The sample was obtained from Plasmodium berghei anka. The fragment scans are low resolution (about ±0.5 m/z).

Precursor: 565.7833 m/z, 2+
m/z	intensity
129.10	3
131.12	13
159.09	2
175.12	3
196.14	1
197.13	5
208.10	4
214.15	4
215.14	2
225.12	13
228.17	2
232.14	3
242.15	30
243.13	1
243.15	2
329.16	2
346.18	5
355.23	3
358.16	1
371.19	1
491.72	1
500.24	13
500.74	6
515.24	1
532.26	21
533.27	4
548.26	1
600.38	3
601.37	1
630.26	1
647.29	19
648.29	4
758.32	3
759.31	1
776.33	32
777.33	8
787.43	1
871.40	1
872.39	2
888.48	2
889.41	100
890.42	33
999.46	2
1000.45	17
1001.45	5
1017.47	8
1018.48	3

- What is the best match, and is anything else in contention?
  IKIQEEY[Phospho]K
Assignment confidence: near certain, 99%

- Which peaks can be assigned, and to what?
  [(776.33, "y5"), (889.41, "y6"), (1017.47, "y7"), (242.15, "b2"), (355.23, "b3"), (129.10, "y1-H2O"), (630.26, "y4-H2O"), (758.32, "y5-H2O"), (871.40, "y6-H2O"), (872.39, "y6-NH3"), (999.46, "y7-H2O"), (1000.45, "y7-NH3"), (500.24, "y7-H2O(2+)"), (225.12, "b2-NH3"), (214.15, "a2"), (777.33, "y5 isotope"), (890.42, "y6 isotope"), (1001.45, "y7-NH3 isotope"), (1018.48, "y7 isotope")]

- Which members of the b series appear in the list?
  b2 and b3.

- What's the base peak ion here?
  m/z 889.41 represents y6, namely the last 6 residues (IQEEYK), charge 1+.

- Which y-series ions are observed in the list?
  y5, y6 and y7.